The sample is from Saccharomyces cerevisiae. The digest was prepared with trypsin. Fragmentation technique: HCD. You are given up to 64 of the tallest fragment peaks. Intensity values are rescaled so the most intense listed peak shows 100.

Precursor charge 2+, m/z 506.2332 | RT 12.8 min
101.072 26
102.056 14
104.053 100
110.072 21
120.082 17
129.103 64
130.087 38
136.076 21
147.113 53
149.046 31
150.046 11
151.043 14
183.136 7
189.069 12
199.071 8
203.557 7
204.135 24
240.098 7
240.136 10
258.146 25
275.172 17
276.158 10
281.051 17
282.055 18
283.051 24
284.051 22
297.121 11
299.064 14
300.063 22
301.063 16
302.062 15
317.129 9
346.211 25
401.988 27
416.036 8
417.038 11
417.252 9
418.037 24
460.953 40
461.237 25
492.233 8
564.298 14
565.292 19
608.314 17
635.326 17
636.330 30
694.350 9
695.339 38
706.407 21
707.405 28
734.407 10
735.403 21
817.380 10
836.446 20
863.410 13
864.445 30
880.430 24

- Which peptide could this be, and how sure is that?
  MGQSFN[Deamidated]AAGK (99%)

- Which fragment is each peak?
  imm. M at 104.05; y1-H2O at 129.10; y1 at 147.11; y1-NH3 at 130.09; y7 at 695.34; imm. Q at 101.07; y5 at 461.24; y4 at 346.21; y3-NH3 at 258.15; y2 at 204.14; imm. F at 120.08; y3 at 275.17; b2 at 189.07; b3 at 317.13

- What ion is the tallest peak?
  The ion observed at m/z 104.053 is imm. M. It represents the immonium ion of methionine.